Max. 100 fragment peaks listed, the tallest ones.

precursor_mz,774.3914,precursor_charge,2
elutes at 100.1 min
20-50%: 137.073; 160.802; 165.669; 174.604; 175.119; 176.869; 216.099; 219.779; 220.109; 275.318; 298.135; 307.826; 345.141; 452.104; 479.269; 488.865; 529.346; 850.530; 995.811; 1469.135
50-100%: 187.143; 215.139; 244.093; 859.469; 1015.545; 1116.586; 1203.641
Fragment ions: 175.119 [y1+ +R] | 529.346 [y5+] | 859.469 [y8+ +TND] | 1015.545 [y10+ +GV] | 1116.586 [y11+ +T] | 1203.641 [y12+ +S] | 244.093 [b2+ +NE] | 345.141 [b3+ +T] | 216.099 [a2+]
Proposed sequence: NETSTGVTNDIGAIR (very strong, 99%)
Elemental formula: C62H106N20O26
Theoretical neutral mass: 1546.7587 Da
Share of listed intensity explained: 40%
Bonds covered: 7 of 14
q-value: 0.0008
Source protein: alanine--glyoxylate transaminase (LOC112295317, A9RNQ2)
Residues: 146-160
Organism: Physcomitrium patens
Neutral mass: 1546.768 Da
Termini: one end was not made by the enzyme

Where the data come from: This one is from Physcomitrium patens. Sample conditions: material: protonema; treatment: low light; mixed genotypes: wild type background (plastid roGFP2 sensor line) and gr1 knockout. Digestion of the proteins employed trypsin. For these measurements the instrument was Q Exactive and fragmentation was done by HCD.